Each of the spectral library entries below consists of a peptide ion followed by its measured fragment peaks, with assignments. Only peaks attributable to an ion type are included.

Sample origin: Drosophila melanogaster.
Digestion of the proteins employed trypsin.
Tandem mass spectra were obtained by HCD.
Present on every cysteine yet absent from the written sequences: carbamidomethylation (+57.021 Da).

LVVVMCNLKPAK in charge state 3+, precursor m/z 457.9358
104.054	11 [imm. M]
129.103	34 [y1-H2O]
130.087	11 [y1-NH3]
147.114	25 [y1]
171.150	64 [internal-VV-CO]
185.166	100 [a2]
199.145	38 [internal-VV]
213.161	38 [b2]
275.082	9 [internal-CN]
292.080	11 [internal-MC]
315.204	46 [y3]
388.167	14 [internal-CNL]
406.123	13 [internal-MCN]
415.732	8 [y7++]
443.300	12 [y4]
481.254	23 [y8++]
519.209	13 [internal-MCNL]
530.788	11 [y9++]
670.429	13 [y6]
830.459	34 [y7]
961.500	43 [y8]
1060.570	9 [y9]
How sure: near certain

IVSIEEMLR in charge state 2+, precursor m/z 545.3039
173.129	8 [internal-SI-CO]
175.119	8 [y1]
185.166	54 [a2]
201.124	5 [internal-SI]
213.161	14 [b2]
282.182	5 [b3-H2O]
300.193	3 [b3]
419.244	4 [y3]
459.210	3 [internal-SIEE]
548.288	9 [y4]
677.332	19 [y5]
790.414	7 [y6]
877.448	100 [y7]
976.519	10 [y8]
How sure: near certain

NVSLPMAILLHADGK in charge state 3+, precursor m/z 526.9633
129.103	21 [y1-H2O]
147.114	13 [y1]
186.124	100 [a2]
204.135	22 [y2]
214.119	20 [b2]
283.142	22 [b3-H2O]
300.139	30 [internal-PMA]
640.344	31 [y6]
753.427	14 [y7]
937.549	32 [y9]
1165.643	20 [y11]
How sure: near certain

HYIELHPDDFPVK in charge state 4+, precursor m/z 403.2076
102.056	8 [imm. E]
110.072	44 [imm. H]
120.082	100 [imm. F]
129.103	19 [y1-H2O]
130.087	12 [y1-NH3]
136.076	9 [imm. Y]
147.113	28 [y1]
169.134	21 [internal-PV-CO]
172.121	6 [y3++]
197.129	9 [internal-PV]
223.156	9 [internal-LH-CO]
246.182	12 [y2]
251.151	23 [internal-LH]
273.135	14 [a2]
301.131	17 [b2]
328.116	29 [internal-PDD]
343.235	28 [y3]
396.204	6 [b3-H2O]
414.215	6 [b3]
543.259	5 [b4]
560.759	9 [b9++]
656.343	16 [b5]
793.403	7 [b6]
How sure: near certain